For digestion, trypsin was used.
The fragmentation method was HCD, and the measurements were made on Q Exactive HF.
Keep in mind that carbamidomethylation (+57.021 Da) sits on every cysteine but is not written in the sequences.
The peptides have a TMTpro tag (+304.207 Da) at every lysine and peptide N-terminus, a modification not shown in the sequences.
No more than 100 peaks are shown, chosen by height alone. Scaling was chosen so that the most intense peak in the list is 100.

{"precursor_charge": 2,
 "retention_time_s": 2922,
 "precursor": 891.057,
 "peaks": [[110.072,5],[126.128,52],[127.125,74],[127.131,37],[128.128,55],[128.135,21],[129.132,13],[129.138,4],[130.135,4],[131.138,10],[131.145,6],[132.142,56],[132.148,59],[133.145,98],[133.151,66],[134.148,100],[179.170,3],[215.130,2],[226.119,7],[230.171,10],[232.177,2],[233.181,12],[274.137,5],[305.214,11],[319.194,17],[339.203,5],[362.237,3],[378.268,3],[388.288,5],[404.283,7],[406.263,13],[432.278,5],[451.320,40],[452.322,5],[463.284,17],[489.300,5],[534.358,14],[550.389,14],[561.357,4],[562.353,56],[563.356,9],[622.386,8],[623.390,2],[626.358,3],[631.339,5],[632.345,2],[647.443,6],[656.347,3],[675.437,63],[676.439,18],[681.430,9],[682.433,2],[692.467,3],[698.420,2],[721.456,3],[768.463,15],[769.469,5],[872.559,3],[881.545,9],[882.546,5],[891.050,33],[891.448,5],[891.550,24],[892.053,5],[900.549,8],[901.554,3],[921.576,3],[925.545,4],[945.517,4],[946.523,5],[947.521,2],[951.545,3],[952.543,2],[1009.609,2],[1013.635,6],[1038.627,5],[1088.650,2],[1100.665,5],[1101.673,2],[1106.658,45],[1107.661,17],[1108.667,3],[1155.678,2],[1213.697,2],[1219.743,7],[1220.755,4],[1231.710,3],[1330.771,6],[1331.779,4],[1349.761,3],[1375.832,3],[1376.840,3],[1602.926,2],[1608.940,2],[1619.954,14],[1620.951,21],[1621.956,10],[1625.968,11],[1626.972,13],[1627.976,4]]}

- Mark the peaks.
  y1 +K 451.320
y2 +V 550.389
y3 +M 681.430
y4 +S 768.463
y5 +L 881.545
y6 +Q 1009.609
y7 +P 1106.658
y8 +L 1219.743
y10 +GV 1375.832
b1 +T 406.263
b2 +G 463.284
b3 +V 562.353
b4 +L 675.437
b6 +PQ 900.549
b7 +L 1013.635
b8 +S 1100.665
b9 +M 1231.710
b10 +V 1330.771
y7-H2O 1088.650
b9-H2O 1213.697
a1 378.268
a3 534.358
a4 647.443
a6 872.559
prec++ 891.050
internal-PQ 226.119
internal-LPQ 339.203
internal-PQLSMV 656.347
whole tag 305.214
reporter ion 126.128
reporter ion 127.125
reporter ion 127.131
reporter ion 128.128
reporter ion 128.135
reporter ion 129.132
reporter ion 129.138
reporter ion 130.135
reporter ion 131.138
reporter ion 131.145
reporter ion 132.142
reporter ion 132.148
reporter ion 133.145
reporter ion 133.151
reporter ion 134.148
y1 isotope 452.322
b3 isotope 563.356
b4 isotope 676.439
y3 isotope 682.433
y4 isotope 769.469
y5 isotope 882.546
prec++ isotope 891.550
prec++ 2nd isotope 892.053
b6 isotope 901.554
b8 isotope 1101.673
y7 isotope 1107.661
y7 2nd isotope 1108.667
y8 isotope 1220.755
b10 isotope 1331.779
y10 isotope 1376.840

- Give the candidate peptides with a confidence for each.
  TGVLPQLSMVK
Conf.: 90%

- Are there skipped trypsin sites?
  None.

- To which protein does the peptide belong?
  DNA replication licensing factor MCM2 (MCM2, P49736), residues 316 to 326.